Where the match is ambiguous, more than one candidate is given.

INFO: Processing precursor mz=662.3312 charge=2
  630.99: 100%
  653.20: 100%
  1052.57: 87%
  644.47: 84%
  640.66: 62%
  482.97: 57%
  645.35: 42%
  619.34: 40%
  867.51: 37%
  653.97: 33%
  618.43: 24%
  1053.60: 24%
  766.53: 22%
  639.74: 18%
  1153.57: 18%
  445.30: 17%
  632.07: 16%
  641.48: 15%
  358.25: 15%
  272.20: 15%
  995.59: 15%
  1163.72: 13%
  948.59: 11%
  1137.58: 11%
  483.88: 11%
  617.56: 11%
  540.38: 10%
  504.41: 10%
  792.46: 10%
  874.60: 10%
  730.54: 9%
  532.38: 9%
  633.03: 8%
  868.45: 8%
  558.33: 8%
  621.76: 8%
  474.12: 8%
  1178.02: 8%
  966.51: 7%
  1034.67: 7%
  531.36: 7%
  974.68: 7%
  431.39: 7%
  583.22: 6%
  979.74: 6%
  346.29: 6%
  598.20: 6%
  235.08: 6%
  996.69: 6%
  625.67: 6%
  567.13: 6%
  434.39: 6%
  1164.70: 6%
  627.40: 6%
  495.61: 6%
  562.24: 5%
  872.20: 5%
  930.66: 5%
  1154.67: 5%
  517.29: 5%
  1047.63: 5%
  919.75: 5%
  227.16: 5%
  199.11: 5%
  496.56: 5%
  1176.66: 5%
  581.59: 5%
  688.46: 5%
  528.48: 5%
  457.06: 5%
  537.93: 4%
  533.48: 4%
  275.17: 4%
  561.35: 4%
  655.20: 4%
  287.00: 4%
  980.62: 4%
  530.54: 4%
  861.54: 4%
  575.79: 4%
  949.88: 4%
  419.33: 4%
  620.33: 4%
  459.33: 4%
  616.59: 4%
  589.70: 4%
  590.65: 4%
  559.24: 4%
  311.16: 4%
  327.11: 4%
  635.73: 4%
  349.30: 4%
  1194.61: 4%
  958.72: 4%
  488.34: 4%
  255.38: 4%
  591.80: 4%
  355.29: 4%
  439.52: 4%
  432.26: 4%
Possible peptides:
#1 (+57.02)-LTGQTFSSSPNK, 70%
Precursor neutral mass: 1322.648 Da
Assignments:
precursor-18^2+: 653.20
y_10: 1052.57
y_6: 619.34
y_8: 867.51
y_10 M+1: 1053.60
y_7: 766.53
y_11: 1153.57
y_4: 445.30
y_3: 358.25
b_2: 272.20
y_9: 995.59
b_9-18: 948.59
b_5-18: 540.38
b_7: 792.46
y_5: 532.38
y_8 M+1: 868.45
b_5: 558.33
b_9: 966.51
y_9 M+1: 996.69
y_11 M+1: 1154.67
b_6-17: 688.46
b_8-18: 861.54
y_6 M+1: 620.33
b_5 M+1: 559.24
b_3-18: 311.16

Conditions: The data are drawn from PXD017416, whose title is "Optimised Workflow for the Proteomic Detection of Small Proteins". The sample derives from Bacillus subtilis subsp. subtilis str. 168. Sample conditions: strain: 168 trp+; material: cells; extract: Lys-C digest; method: LTQ Orbitrap Elite, CID. Ion dissociation was performed by CID. MS2 resolution: low (0.5 m/z tolerance).